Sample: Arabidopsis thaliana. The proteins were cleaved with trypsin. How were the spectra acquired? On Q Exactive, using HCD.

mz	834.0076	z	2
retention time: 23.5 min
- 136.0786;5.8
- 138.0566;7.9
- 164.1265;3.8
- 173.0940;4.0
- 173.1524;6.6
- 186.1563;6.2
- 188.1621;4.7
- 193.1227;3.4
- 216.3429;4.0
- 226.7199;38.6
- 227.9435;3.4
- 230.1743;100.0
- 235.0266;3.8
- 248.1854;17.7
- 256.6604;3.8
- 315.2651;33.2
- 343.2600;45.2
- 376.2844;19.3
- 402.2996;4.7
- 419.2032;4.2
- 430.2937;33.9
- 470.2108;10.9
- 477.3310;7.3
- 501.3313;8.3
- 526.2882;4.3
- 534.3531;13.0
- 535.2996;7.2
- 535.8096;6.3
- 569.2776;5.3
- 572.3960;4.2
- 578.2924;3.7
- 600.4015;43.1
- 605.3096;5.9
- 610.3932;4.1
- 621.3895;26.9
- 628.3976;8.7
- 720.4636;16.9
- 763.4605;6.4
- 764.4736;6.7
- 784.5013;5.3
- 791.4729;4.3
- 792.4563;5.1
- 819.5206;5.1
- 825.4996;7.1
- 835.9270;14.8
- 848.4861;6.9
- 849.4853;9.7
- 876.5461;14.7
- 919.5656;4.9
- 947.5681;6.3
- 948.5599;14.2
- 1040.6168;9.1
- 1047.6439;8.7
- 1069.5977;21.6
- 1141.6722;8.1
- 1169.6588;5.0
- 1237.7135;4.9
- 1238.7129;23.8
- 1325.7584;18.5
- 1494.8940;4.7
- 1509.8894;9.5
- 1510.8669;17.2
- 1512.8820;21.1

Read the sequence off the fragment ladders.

The precursor has m/z 834.0076 and charge 2+, which gives a neutral mass of 1666.001 Da.

Reading from the C-terminal end, the y series starts at water plus a proton (19.018):
y1 376.2844: +357.2666 = K(+229.16)
y2 477.3310: +101.0466 = T
y3 534.3531: +57.0221 = G
y4 621.3895: +87.0364 = S
y5 720.4636: +99.0741 = V
y6 819.5206: +99.0570 = V
y7 876.5461: +57.0255 = G
y? 1237.7135: +361.1674 = residues not identified by this step
End of the y ladder to MH+: 429.29 = a gap that fits L/I + S, or T + V, after taking off the terminal +229.16 (order open)

b series, read from the N-terminus, beginning at a proton (1.007):
b1 343.2600: +342.2527 = L/I with the terminal +229.16
b2 430.2937: +87.0337 = S
b4 628.3976: +198.1039 = a gap that fits P + T (order open)
b5 791.4729: +163.0753 = Y
b6 848.4861: +57.0132 = G
b7 947.5681: +99.0820 = V

What the steps support is [+229.1629]-LS<198.1039>YGVVSGTK[+229.1629]; they leave the rest open. Mass does not tell L from I, so L stands for either.

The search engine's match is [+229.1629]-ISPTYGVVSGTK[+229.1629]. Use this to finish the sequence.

Gap 198.1039 -> PT (198.100)
The peptide's calculated mass is 1665.971 Da.

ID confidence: 99%
Assigned peaks: 136.08 imm Y; 230.17 cleaved tag; 315.27 a1; 343.26 b1; 376.28 y1; 402.30 a2; 419.20 internal PTYG; 430.29 b2; 477.33 y2; 534.35 y3; 600.40 a4; 610.39 b4-H2O; 621.39 y4; 628.40 b4; 720.46 y5; 763.46 a5; 791.47 b5; 819.52 y6; 825.50 prec-NH3^2; 848.49 b6; 876.55 y7; 919.57 a7; 947.57 b7; 1237.71 y10